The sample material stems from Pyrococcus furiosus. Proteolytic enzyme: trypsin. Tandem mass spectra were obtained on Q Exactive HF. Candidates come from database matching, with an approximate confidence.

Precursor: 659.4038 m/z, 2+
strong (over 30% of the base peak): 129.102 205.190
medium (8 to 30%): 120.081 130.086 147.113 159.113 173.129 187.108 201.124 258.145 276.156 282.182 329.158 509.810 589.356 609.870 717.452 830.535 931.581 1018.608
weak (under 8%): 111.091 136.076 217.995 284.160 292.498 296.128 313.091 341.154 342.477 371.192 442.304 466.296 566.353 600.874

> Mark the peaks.
147.113 [y1 +K], 276.156 [y2 +E], 589.356 [y5 +SLI], 717.452 [y6 +K], 830.535 [y7 +I], 931.581 [y8 +T], 466.296 [y8 2+], 1018.608 [y9 +S], 509.810 [y9 2+], 566.353 [y10 2+ +L], 609.870 [y11 2+ +S], 187.108 [b2 +VS], 129.102 [y1-H2O], 130.086 [y1-NH3], 258.145 [y2-H2O], 282.182 [b3-H2O], 159.113 [a2], 173.129 [int. SL-CO], 201.124 [int. SL], 442.304 [int. IKSL]

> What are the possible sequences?
#1 VSLSTIKSLIEK (near certain)

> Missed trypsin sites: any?
After K7; 1 in total.